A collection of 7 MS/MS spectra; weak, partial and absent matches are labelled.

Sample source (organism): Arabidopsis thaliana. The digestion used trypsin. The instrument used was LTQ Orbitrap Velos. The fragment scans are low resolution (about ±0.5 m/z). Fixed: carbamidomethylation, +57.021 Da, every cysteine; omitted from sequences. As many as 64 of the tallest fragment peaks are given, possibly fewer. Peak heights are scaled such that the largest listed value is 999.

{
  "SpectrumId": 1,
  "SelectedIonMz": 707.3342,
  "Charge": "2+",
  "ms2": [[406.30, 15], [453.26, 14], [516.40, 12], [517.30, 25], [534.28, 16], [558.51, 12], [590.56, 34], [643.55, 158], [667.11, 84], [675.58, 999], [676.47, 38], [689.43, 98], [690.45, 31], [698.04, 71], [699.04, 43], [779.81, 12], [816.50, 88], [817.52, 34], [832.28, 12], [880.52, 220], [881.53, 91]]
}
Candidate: SM[+15.9949]NGKPM[+15.9949]GGSFLR
Conf.: strong
Error: -0.1 ppm
Cleavages seen: 2 of 12
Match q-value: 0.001
Observed mass: 1412.654 Da
Explained peaks: {"880.52": "y8", "881.53": "y8 isotope", "590.56": "y11++", "517.30": "b5-NH3"}

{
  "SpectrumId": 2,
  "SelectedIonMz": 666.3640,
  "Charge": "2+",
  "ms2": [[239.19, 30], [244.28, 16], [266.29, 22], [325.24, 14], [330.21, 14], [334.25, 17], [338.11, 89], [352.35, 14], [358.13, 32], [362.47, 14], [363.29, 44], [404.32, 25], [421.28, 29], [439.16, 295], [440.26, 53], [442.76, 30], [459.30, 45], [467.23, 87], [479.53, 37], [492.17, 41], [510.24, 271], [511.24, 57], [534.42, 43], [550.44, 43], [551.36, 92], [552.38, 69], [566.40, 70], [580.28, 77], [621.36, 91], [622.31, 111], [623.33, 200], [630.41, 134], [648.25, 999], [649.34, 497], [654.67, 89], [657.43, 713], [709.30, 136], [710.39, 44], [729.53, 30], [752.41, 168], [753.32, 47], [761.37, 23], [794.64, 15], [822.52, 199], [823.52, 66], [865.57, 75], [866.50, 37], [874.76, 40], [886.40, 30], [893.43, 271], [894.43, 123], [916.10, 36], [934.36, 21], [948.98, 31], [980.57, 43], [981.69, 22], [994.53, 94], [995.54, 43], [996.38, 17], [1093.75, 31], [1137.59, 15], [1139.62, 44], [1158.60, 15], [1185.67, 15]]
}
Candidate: unidentified
Observed mass: 1330.713 Da

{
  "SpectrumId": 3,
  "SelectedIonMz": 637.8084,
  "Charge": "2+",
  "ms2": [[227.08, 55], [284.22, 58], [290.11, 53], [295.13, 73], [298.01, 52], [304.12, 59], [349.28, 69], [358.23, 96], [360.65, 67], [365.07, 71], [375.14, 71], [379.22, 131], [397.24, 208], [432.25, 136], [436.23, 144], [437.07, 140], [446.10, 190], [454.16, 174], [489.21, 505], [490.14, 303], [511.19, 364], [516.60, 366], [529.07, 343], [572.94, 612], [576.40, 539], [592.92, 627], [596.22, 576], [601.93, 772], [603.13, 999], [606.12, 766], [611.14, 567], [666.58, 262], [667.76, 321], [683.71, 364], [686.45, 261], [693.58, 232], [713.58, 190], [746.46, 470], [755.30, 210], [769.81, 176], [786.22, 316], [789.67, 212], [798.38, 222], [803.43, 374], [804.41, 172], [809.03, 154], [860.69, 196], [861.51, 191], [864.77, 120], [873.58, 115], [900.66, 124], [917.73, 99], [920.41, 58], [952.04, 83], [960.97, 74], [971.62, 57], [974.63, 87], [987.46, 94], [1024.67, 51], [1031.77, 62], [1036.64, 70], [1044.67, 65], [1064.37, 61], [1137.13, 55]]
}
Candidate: unknown
Observed mass: 1273.602 Da

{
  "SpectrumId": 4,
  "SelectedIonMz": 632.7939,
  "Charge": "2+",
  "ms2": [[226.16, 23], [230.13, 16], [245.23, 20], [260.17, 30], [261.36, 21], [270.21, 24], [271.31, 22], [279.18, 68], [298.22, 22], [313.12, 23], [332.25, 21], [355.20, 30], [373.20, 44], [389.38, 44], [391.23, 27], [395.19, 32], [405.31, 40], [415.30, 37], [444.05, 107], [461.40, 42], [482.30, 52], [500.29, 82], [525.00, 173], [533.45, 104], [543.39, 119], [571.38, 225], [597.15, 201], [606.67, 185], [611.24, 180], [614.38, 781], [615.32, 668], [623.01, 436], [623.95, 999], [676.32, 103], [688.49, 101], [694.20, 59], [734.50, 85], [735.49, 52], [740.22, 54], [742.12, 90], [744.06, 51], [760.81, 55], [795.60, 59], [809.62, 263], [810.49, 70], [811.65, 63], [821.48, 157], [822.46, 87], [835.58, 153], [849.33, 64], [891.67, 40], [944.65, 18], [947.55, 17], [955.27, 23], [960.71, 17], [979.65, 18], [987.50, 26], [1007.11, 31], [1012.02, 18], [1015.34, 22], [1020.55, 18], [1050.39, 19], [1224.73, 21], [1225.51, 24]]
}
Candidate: unidentified
Observed mass: 1263.573 Da

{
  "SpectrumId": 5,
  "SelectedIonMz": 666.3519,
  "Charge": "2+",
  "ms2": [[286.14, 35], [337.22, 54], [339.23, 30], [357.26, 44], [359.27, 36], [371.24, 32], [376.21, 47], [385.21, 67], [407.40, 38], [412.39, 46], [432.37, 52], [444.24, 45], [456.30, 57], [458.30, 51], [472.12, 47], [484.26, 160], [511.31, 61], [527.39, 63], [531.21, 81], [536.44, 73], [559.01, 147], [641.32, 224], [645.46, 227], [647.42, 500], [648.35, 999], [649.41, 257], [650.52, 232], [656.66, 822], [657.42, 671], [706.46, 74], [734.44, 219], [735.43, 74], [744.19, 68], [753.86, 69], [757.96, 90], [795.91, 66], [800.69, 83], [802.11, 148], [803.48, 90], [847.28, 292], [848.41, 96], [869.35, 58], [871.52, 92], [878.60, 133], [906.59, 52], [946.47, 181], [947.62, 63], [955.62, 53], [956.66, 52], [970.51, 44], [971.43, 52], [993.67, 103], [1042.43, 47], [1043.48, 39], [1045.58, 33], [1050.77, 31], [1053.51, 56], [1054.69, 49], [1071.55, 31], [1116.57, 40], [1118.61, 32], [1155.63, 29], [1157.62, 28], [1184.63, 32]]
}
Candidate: unidentified
Observed mass: 1330.689 Da

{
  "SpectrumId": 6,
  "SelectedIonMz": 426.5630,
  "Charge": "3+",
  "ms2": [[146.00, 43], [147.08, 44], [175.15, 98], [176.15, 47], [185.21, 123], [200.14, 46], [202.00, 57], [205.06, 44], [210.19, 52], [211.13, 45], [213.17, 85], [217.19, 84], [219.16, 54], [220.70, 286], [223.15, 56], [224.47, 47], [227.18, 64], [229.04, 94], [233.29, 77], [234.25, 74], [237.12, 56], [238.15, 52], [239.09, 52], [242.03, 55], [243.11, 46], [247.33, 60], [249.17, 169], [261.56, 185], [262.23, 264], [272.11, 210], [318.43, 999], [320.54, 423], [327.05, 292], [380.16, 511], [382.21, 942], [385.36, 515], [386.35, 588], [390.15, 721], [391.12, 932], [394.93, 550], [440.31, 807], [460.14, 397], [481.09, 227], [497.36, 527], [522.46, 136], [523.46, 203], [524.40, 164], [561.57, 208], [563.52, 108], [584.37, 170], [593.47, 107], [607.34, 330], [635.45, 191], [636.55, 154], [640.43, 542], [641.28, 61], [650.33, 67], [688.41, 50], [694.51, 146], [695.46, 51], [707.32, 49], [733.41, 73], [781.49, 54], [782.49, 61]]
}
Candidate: RVGFFSSGPPAR
Conf.: strong
Error: -0.4 ppm
Cleavages seen: 6 of 11
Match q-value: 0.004
Observed mass: 1276.667 Da
Explained peaks: {"382.21": "b7-H2O++", "391.12": "b7++", "440.31": "y4", "497.36": "y5", "607.34": "b5", "220.70": "y4++", "561.57": "y11++", "584.37": "y6", "249.17": "y5++", "694.51": "b6", "175.15": "y1", "781.49": "b7", "695.46": "b6 isotope"}

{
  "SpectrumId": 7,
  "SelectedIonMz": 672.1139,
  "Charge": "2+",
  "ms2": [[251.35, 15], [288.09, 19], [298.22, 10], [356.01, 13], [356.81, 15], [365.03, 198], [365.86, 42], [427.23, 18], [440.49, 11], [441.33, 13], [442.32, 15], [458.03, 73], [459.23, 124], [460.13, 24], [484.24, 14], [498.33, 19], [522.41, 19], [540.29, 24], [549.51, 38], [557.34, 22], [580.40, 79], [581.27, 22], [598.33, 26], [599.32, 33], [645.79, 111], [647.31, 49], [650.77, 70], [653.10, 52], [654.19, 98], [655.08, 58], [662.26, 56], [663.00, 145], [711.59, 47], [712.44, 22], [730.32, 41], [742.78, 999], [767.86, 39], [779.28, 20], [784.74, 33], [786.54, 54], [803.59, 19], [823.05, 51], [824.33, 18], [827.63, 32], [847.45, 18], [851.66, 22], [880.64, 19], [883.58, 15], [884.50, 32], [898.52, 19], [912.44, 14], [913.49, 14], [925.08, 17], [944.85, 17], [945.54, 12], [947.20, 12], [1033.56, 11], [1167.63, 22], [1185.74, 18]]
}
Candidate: unidentified
Observed mass: 1342.213 Da